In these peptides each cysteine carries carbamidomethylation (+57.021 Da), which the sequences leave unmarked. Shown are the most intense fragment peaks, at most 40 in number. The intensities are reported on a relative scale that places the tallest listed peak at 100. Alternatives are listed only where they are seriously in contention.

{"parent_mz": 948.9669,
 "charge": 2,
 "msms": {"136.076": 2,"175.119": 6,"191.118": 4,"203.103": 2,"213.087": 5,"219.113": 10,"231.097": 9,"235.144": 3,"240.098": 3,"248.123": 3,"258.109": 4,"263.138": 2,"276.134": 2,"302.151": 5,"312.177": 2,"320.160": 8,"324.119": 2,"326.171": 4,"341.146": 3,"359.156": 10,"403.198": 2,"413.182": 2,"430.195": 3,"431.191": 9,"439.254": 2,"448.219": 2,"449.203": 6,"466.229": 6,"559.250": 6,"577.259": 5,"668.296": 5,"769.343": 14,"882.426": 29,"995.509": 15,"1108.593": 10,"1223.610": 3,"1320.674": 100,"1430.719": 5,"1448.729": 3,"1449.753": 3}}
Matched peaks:
1320.674 → y12+
882.426 → y8+
995.509 → y9+
769.343 → y7+
219.113 → b2+
1108.593 → y10+
359.156 → internal-TEQ
231.097 → internal-TE
431.191 → b4-H2O+
320.160 → b3+
449.203 → b4+
559.250 → b5-H2O+
175.119 → y1+
1430.719 → y13-H2O+
668.296 → y6+
302.151 → b3-H2O+
577.259 → b5+
213.087 → internal-PD
191.118 → a2+
258.109 → internal-EQ
326.171 → internal-PDL
341.146 → internal-QPD
1448.729 → y13+
430.195 → internal-ATEQ
240.098 → internal-EQ-H2O
1223.610 → y11+
203.103 → internal-TE-CO
439.254 → internal-PDLI
312.177 → y2+
Candidates:
  FATEQPDLILTN[Ammonia-loss]GMAHR	70%

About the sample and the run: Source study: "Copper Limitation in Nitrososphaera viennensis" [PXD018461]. Taxonomy: Nitrososphaera viennensis EN76. Sample details: strain: EN76; material: cells; treatment: copper limitation (TETA chelator); time: 13 days; extract: TRIzol protein extract. Protein digestion was performed with trypsin. The measurements were made on Q Exactive Plus. Charge deconvolution was applied to those fragments whose charge was readable.